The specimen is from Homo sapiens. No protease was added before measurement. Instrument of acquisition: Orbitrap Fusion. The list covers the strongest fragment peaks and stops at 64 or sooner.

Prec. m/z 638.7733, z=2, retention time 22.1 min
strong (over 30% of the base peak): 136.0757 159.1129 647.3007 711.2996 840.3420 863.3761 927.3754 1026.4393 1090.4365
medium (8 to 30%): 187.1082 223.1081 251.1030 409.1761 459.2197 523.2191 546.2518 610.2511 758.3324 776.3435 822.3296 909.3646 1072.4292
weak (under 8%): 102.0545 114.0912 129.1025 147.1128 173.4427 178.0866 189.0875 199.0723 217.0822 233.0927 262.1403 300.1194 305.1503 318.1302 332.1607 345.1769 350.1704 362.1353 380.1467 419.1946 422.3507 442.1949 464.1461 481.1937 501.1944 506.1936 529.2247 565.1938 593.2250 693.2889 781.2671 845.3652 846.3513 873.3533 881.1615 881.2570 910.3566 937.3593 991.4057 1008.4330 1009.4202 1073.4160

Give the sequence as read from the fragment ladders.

The precursor, m/z 638.7733 with charge state 2+, has neutral mass 1275.532 Da.

y series read C-terminus first; origin at water plus a proton (19.018):
y1 147.1128: +128.0950 = K
y2 262.1403: +115.0275 = D
y3 409.1761: +147.0358 = M(+15.99)
y4 523.2191: +114.0430 = N
y5 610.2511: +87.0320 = S
y6 711.2996: +101.0485 = T
y7 840.3420: +129.0424 = E
y8 927.3754: +87.0334 = S
y9 1090.4365: +163.0611 = Y
Delta mass, final y ion to intact peptide (MH+): 186.10 = a gap that fits S + V (order open)

b ladder, read from the N-terminal end, beginning with a proton (1.007):
b2 187.1082: +186.1009 = a gap that fits S + V (order open)
b3 350.1704: +163.0622 = Y

So far the sequence reads [186.1009]YSETSNM(ox)DK, with masses in place of the unread parts.

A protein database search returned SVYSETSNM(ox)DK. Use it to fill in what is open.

186.1009 Da is SV, whose residues add up to 186.100.
Calculated mass 1275.529 Da; observed 1275.532 Da.

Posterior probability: 99%
Peaks accounted for: 147.11 (y1), 262.14 (y2), 409.18 (y3), 523.22 (y4), 610.25 (y5), 711.30 (y6), 840.34 (y7), 927.38 (y8), 1090.44 (y9), 187.11 (b2), 350.17 (b3), 129.10 (y1-H2O), 345.18 (y3-CH4SO), 459.22 (y4-CH4SO), 506.19 (y4-NH3), 546.25 (y5-CH4SO), 593.23 (y5-NH3), 647.30 (y6-CH4SO), 693.29 (y6-H2O), 776.34 (y7-CH4SO), 822.33 (y7-H2O), 863.38 (y8-CH4SO), 909.36 (y8-H2O), 1026.44 (y9-CH4SO), 1072.43 (y9-H2O), 1073.42 (y9-NH3), 332.16 (b3-H2O), 419.19 (b4-H2O), 159.11 (a2), 189.09 (internal TS), 199.07 (internal SE-H2O), 217.08 (internal SE), 223.11 (internal YS-CO), 233.09 (internal YS-H2O), 251.10 (internal YS), 300.12 (internal SET-H2O), 318.13 (internal SET), 362.14 (internal YSE-H2O), 380.15 (internal YSE), 464.15 (internal SNM(ox)D), 481.19 (internal YSET), 102.05 (immonium E), 136.08 (immonium Y)